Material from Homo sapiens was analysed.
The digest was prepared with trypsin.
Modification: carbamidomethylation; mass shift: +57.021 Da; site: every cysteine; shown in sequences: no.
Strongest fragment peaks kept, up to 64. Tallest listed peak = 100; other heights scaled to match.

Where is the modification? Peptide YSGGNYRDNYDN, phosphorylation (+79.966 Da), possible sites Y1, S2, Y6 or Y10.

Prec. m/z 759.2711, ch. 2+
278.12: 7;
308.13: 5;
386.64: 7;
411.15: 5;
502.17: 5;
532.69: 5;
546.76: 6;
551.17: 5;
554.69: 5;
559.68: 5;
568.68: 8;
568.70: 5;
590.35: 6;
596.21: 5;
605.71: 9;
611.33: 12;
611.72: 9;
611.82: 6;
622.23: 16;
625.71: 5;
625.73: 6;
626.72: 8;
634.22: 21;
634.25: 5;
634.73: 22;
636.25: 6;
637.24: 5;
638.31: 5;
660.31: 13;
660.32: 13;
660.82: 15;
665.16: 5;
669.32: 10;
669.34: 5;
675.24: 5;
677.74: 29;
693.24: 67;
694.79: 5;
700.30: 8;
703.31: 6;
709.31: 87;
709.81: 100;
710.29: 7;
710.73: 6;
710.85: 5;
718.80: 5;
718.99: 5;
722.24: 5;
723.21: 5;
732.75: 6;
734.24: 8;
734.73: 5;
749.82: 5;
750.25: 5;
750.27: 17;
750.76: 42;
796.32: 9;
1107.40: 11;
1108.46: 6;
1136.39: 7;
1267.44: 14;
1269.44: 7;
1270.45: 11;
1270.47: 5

Site assignment: Y6 (YSGGNY(+79.97)RDNYDN). y9²⁺ at 605.71, y10²⁺ at 634.22 and y10 at 1267.44 will fit Y6 but will not fit S2. A modification at Y6 accounts for y3 at 411.15, y6 at 796.32 and b9 at 1107.40, whereas one at Y10 does not. With the modification on Y6 there is a fit to y10²⁺ at 634.22, y11²⁺ at 677.74 and y10 at 1267.44; with it on Y1 there is not.

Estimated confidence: confident
Ions assigned:
  308.13 b3
  411.15 y3
  568.68 y8-NH3²⁺
  605.71 y9²⁺
  625.71 y10-NH3²⁺
  626.72 b10-H2O²⁺
  634.22 y10²⁺
  634.73 y10²⁺+i
  677.74 y11²⁺
  693.24 b11²⁺
  710.29 precursor-H3PO4²⁺
  750.27 precursor-H2O²⁺
  750.76 precursor-NH3²⁺
  796.32 y6
  1107.40 b9
  1136.39 y8-NH3
  1267.44 y10
  1270.45 b10